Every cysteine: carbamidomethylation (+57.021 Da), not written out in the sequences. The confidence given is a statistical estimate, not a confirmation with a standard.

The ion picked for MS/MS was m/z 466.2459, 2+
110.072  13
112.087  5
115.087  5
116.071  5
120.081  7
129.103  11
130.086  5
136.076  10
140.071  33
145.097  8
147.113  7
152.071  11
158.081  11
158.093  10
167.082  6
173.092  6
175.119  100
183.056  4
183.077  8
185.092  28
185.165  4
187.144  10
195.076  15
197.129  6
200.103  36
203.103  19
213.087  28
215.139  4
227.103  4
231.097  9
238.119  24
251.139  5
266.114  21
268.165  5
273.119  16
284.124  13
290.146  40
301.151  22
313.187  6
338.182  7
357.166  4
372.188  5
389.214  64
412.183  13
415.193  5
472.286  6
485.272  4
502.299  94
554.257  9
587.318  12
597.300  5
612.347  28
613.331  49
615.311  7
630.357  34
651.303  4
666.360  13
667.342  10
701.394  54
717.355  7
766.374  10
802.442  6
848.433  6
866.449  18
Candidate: ETAQLVDR (very strong)
Modified residues: none
Molecular formula: C38H66N12O15
Calculated mass: 930.4771 Da
Share of listed intensity explained: 64%
Cleavages seen: 7 of 7
Precursor neutral mass: 930.477 Da
Marked peaks: 175.12 is y1; 290.15 is y2; 389.21 is y3; 502.30 is y4; 630.36 is y5; 701.39 is y6; 802.44 is y7; 231.10 is b2; 158.09 is y1-NH3; 273.12 is y2-NH3; 372.19 is y3-NH3; 485.27 is y4-NH3; 612.35 is y5-H2O; 613.33 is y5-NH3; 213.09 is b2-H2O; 284.12 is b3-H2O; 412.18 is b4-H2O; 203.10 is a2; 145.10 is int(TA-CO); 173.09 is int(TA); 200.10 is int(AQ); 301.15 is int(TAQ); 313.19 is int(AQL); 112.09 is R-NH3 immonium

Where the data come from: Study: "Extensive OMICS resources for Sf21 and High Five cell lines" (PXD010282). The study covers Spodoptera frugiperda and Trichoplusia ni. Sample conditions: strain: Sf21; material: cells; extract: tryptic peptides, high pH reversed-phase prefractionated; method: MaxQuant Andromeda peak list, HCD FTMS. Proteolysis was carried out with trypsin. Note that fragments of known charge are reported as if singly charged.